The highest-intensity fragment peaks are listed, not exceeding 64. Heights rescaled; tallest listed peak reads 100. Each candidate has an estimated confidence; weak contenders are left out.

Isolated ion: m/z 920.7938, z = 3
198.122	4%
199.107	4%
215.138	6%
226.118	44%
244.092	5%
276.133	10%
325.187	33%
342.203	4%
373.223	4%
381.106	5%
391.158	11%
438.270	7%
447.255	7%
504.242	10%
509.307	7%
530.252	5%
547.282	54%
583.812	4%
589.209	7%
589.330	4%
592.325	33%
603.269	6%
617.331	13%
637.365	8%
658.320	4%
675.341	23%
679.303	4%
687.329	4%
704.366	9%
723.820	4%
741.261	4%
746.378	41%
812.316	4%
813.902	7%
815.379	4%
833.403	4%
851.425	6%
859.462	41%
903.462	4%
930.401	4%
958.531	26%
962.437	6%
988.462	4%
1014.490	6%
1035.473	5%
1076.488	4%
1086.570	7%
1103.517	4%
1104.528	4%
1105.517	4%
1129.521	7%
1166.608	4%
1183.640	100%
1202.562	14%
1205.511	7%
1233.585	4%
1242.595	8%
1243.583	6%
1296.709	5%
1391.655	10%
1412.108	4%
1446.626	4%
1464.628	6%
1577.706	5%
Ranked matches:
  FQDLLSEENESTALPQVLAQPSTSR (near certain)
Mods: none
Formula: C118H190N32O44
Calculated monoisotopic mass: 2759.3614 Da
Matched intensity: 79%
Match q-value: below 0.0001
From protein: Serine/threonine-protein kinase Chk2 (CHEK2, O96017)
Residues: 495-519
Protein's organism: Homo sapiens
Observed mass: 2759.360 Da
Interpreted peaks:
198.122	4% internal PQ-28
199.107	4% unassigned
215.138	6% unassigned
226.118	44% internal PQ
244.092	5% internal QD
276.133	10% b2
325.187	33% internal PQV
342.203	4% internal DLL
373.223	4% unassigned
381.106	5% unassigned
391.158	11% b3
438.270	7% internal LPQV
447.255	7% unassigned
504.242	10% b4
509.307	7% internal PQVLA
530.252	5% y5-17
547.282	54% y5
583.812	4% y11-17(2+)
589.209	7% unassigned
589.330	4% a5
592.325	33% y11(2+)
603.269	6% unassigned
617.331	13% b5
637.365	8% internal PQVLAQ
658.320	4% y6-17
675.341	23% y6
679.303	4% unassigned
687.329	4% b6-17
704.366	9% b6
723.820	4% unassigned
741.261	4% unassigned
746.378	41% y7
812.316	4% unassigned
813.902	7% unassigned
815.379	4% b7-18
833.403	4% b7
851.425	6% unassigned
859.462	41% y8
903.462	4% unassigned
930.401	4% unassigned
958.531	26% y9
962.437	6% b8
988.462	4% unassigned
1014.490	6% unassigned
1035.473	5% unassigned
1076.488	4% b9
1086.570	7% y10
1103.517	4% unassigned
1104.528	4% unassigned
1105.517	4% unassigned
1129.521	7% unassigned
1166.608	4% y11-17
1183.640	100% y11
1202.562	14% unassigned
1205.511	7% b10
1233.585	4% unassigned
1242.595	8% unassigned
1243.583	6% unassigned
1296.709	5% y12
1391.655	10% unassigned
1412.108	4% unassigned
1446.626	4% b13-18
1464.628	6% b13
1577.706	5% b14

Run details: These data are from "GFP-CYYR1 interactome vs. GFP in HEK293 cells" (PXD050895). Organism of origin: Homo sapiens. Conditions of this sample: strain: HEK293; material: cell lysate; extract: GFP-Trap affinity pull-down. Proteolysis was carried out with trypsin. Fragmentation: HCD; instrument: Q Exactive HF-X.